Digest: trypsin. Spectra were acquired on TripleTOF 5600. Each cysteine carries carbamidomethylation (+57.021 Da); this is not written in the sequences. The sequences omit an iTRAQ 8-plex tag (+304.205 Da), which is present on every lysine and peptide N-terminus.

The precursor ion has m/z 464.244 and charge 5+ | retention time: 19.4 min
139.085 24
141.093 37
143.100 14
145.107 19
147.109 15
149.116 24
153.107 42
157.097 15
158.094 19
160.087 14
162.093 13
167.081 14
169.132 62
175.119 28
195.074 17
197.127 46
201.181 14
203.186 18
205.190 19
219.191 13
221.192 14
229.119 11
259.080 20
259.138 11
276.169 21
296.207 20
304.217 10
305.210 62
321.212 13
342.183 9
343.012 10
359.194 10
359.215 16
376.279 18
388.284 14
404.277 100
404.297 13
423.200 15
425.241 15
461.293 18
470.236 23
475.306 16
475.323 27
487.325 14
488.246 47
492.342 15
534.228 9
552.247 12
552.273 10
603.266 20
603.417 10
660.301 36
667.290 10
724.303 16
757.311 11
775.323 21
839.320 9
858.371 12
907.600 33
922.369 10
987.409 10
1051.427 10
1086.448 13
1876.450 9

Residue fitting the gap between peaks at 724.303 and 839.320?
Taking the difference yields 115.017, in agreement with aspartate (D), residue mass 115.027.

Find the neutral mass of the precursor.
Subtract 1.00728 from the m/z and multiply the result by 5: 2316.184 Da.

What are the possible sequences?
  VAKPVVEM(ox)DGDEM(ox)TR	high, 99%

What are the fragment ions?
175.119,y(1) +R
276.169,y(2) +T
423.200,y(3) +M(ox)
552.247,y(4) +E
724.303,y(6) +GD
839.320,y(7) +D
404.277,b(1) +V
475.323,b(2) +A
907.600,b(3) +K
158.094,y(1)-NH3
259.138,y(2)-NH3
488.246,y(4)-CH4SO
534.228,y(4)-H2O
775.323,y(7)-CH4SO
425.241,internal PVVE
305.210,tag ion

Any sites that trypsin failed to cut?
None were missed.

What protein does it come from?
Isocitrate dehydrogenase [NADP] (IDH2, A0ABI7YM89), residues 46 to 60.

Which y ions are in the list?
y1, y2, y3, y4, y6 and y7.

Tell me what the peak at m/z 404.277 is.
The ion b(1) accounts for m/z 404.277: the first residue (V), charge 1+.